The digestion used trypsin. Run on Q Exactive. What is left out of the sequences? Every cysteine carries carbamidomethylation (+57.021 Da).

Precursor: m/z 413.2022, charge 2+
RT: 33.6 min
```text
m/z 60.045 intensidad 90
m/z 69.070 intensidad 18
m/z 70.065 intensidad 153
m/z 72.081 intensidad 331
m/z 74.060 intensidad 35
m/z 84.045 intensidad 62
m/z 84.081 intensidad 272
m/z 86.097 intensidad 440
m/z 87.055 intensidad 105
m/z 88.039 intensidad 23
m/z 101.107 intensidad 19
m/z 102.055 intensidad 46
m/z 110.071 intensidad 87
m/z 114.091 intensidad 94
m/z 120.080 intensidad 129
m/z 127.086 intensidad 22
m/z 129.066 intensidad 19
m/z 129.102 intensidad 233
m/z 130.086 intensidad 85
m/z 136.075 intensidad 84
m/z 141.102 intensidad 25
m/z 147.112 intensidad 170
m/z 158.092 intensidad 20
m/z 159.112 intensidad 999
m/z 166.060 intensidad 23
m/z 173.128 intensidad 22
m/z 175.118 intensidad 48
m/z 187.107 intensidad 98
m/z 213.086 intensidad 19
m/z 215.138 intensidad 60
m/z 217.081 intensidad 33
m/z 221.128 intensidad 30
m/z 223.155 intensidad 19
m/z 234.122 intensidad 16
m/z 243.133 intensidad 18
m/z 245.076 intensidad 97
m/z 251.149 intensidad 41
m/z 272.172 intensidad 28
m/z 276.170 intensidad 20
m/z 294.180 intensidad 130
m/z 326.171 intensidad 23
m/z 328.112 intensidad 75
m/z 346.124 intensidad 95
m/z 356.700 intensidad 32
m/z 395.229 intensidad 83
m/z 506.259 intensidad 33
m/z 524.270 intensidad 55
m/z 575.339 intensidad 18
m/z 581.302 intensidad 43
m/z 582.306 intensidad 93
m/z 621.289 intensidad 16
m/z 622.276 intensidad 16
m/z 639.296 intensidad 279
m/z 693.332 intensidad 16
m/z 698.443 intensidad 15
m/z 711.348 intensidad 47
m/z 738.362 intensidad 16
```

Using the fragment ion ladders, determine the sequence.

The precursor m/z of 413.2022 at charge 2+ translates to a neutral mass of 824.390 Da.

y series, C-terminal residue first, counted from water plus a proton (19.018):
y1 147.112: +128.094 = K
y2 294.180: +147.068 = F
y3 395.229: +101.049 = T
y4 524.270: +129.041 = E
y5 639.296: +115.026 = D
y6 738.362: +99.066 = V
Last y -> MH+ (whole peptide): 87.04 = S

SVDETFK matches; calculated mass 824.392 Da.

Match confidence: confident, 99%
Explained peaks: {"a(2)": 159.11, "imm. V": 72.08, "y(5)": 639.30, "imm. K-NH3": 84.08, "y(1)-H2O": 129.10, "y(1)": 147.11, "y(2)": 294.18, "imm. F": 120.08, "b(2)": 187.11, "internal DE": 245.08, "internal DET": 346.12, "a(1)": 60.05, "y(1)-NH3": 130.09, "y(3)": 395.23, "internal DET-H2O": 328.11, "imm. E-H2O": 84.05, "y(4)": 524.27, "imm. E": 102.06, "imm. T": 74.06, "internal DE-CO": 217.08, "y(4)-H2O": 506.26, "imm. D": 88.04, "y(2)-H2O": 276.17, "imm. K": 101.11, "y(6)": 738.36, "y(5)-H2O": 621.29}